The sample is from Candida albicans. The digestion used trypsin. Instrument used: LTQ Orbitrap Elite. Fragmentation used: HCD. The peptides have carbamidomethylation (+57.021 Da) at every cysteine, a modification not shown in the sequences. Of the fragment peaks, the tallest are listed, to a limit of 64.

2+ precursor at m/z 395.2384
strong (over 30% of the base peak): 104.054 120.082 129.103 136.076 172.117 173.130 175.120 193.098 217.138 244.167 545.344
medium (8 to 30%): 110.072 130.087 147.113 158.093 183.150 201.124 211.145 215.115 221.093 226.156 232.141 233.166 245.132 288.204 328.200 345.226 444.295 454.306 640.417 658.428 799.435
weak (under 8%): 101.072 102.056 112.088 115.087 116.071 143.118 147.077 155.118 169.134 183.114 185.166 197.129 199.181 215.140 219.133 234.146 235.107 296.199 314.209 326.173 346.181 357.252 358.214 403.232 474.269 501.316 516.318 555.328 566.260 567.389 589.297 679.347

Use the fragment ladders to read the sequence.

A neutral mass of 788.462 Da follows from the precursor at m/z 395.2384 with charge 2+.

Beginning at water plus a proton (19.018), read the y ions from the C-terminus:
y1 175.120: +156.102 = R
y2 232.141: +57.021 = G
y3 345.226: +113.085 = L/I
y4 444.295: +99.069 = V
y5 545.344: +101.049 = T
y6 658.428: +113.084 = L/I
Last y ion to whole peptide (MH+): 131.04 = M

From a start of one proton (1.007), the b ions read from the N-terminal end:
b2 245.132: +244.125 = possibly F + P, or L/I + M
b3 346.181: +101.049 = T

MLTVLGR, calculated mass 788.458 Da, is the peptide that was matched. Caveat: nothing in these steps tells L from I.

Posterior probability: 99%
Peak annotations: 175.120 y1 +R | 232.141 y2 +G | 345.226 y3 +L | 444.295 y4 +V | 545.344 y5 +T | 658.428 y6 +L | 245.132 b2 +ML | 346.181 b3 +T | 158.093 y1-17 | 215.115 y2-17 | 328.200 y3-17 | 640.417 y6-18 | 217.138 a2 | 296.199 internal LTV-18 | 314.209 internal LTV | 104.054 Imm-M | 112.088 Imm-R-17